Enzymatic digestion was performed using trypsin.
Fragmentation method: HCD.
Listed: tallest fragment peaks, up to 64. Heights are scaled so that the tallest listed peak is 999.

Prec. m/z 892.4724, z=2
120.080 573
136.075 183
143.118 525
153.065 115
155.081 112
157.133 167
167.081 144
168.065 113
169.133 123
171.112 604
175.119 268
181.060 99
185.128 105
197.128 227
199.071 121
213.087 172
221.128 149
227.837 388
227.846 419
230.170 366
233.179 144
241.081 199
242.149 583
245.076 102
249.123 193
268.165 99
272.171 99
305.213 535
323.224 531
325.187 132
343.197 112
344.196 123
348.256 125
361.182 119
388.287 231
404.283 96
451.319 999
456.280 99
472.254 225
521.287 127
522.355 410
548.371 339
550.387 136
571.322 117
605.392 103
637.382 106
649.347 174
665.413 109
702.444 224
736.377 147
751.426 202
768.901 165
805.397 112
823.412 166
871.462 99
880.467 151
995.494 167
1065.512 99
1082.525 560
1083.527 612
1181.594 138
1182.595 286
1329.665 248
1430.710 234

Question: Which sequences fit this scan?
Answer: GLAITFVSDENDAK(+304.21) (0.95)

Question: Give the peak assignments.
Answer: 120.080 (imm. F) | 143.118 (a2) | 171.112 (b2) | 242.149 (b3) | 305.213 (cleaved tag) | 451.319 (y1) | 456.280 (b5) | 522.355 (y2) | 637.382 (y3) | 751.426 (y4) | 880.467 (y5) | 995.494 (y6) | 1082.525 (y7) | 1083.527 (y7 isotope) | 1181.594 (y8)

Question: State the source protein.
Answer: ATP-dependent RNA helicase DDX39A (DDX39A, O00148), residues 384 to 397 (shared; other genes: 1).

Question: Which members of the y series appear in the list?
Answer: y1, y2, y3, y4, y5, y6, y7 and y8.